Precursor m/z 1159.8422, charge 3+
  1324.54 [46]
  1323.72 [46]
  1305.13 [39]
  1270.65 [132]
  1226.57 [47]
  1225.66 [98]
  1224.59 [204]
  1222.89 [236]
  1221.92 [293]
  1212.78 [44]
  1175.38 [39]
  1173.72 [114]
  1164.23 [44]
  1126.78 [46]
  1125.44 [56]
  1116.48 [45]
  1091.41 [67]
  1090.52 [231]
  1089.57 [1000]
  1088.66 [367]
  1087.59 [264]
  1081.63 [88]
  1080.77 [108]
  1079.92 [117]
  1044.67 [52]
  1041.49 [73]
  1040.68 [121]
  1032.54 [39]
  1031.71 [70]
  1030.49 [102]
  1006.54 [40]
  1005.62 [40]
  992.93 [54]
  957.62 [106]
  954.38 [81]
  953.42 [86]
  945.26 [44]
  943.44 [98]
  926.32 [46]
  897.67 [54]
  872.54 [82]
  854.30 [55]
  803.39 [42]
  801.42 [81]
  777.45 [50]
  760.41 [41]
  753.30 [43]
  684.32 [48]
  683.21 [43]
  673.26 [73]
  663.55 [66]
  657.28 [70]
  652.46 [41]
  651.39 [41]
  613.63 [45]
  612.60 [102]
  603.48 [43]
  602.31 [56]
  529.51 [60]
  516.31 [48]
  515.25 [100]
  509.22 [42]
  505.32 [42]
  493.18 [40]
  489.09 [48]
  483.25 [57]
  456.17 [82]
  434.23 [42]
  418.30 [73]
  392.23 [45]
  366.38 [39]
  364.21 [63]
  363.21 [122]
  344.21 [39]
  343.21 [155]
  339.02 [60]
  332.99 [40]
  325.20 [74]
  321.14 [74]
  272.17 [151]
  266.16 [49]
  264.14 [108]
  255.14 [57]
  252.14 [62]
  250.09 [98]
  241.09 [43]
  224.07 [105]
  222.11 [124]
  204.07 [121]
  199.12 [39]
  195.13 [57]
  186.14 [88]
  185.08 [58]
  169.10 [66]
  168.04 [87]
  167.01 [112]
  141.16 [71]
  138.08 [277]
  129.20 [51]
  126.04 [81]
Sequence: GTPSGTPATS(ph)PPPAPPCPQDDCVHGSAAQASATAPR
Reliability: 45%
Not ruled out: GT(ph)PSGTPATSPPPAPPCPQDDCVHGSAAQASATAPR - 25%; GTPSGT(ph)PATSPPPAPPCPQDDCVHGSAAQASATAPR - 20%; GTPS(ph)GTPATSPPPAPPCPQDDCVHGSAAQASATAPR - 5%
Localization is not certain.
Source protein: Hamartin (Tsc1, Q9EP53)
Species: Mus musculus
Fragment ions, assuming the first: 1089.57 = y(22) 2+ | 1087.59 = y(12) | 1224.59 = y(13) | 343.21 = y(3) or b(4) | 272.17 = y(2) | 1030.49 = y(11) | 515.25 = y(5) | 1225.66 = y(13) 13C | 943.44 = y(10) | 872.54 = y(9) | 801.42 = y(8) | 673.26 = y(7) | 141.16 = b(2)-H2O | 483.25 = b(6)-H2O | 255.14 = y(2)-NH3 | 602.31 = y(6) | 992.93 = y(20) 2+ | 1323.72 = y(14) | 1324.54 = y(14) 13C | 651.39 = b(8)-H2O

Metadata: The sample was obtained from Mus musculus. Recorded on Orbitrap Fusion Lumos. MS2 resolution: low (0.5 m/z tolerance).